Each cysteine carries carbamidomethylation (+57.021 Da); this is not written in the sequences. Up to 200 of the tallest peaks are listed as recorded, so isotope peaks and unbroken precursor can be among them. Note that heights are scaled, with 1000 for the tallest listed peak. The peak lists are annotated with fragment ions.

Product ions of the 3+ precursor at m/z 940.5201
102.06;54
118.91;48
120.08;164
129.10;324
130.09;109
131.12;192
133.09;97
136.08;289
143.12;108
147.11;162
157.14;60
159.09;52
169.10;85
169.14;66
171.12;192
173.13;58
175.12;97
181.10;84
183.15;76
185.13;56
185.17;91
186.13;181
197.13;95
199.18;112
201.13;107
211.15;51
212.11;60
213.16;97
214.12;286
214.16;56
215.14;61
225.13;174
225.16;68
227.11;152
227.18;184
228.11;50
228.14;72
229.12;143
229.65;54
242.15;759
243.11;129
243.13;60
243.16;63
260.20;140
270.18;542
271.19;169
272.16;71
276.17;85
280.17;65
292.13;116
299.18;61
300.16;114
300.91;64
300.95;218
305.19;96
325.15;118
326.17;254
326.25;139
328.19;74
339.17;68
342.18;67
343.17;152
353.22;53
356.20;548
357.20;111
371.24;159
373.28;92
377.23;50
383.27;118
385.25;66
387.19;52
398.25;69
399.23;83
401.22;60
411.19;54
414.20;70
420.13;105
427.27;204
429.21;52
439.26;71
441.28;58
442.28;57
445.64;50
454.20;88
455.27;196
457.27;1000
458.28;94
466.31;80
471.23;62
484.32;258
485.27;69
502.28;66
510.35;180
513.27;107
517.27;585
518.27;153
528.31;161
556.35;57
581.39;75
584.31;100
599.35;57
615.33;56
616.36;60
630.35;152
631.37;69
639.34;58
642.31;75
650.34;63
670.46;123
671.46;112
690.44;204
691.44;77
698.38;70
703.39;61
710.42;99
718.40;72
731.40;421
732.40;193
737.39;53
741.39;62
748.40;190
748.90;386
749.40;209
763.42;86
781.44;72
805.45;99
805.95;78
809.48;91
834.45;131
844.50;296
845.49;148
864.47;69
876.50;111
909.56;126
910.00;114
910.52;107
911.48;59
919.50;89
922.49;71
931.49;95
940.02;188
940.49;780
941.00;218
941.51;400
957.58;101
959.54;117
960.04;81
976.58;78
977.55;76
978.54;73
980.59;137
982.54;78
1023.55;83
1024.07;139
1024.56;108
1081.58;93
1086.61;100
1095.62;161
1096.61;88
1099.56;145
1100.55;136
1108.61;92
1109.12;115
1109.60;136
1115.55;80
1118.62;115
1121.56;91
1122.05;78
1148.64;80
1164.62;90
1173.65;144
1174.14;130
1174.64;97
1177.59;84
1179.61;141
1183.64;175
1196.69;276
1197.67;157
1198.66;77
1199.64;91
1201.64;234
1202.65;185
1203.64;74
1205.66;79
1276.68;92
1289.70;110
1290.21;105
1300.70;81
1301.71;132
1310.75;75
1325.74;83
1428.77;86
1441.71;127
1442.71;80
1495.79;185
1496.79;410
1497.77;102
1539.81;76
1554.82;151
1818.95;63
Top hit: none found

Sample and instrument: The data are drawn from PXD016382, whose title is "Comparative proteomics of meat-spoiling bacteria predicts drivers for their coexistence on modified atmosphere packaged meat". The sample: material: bacterial cells; medium: meat simulation medium; time: exponential growth phase. The digestion used trypsin. Acquisition: HCD on Q Exactive HF-X.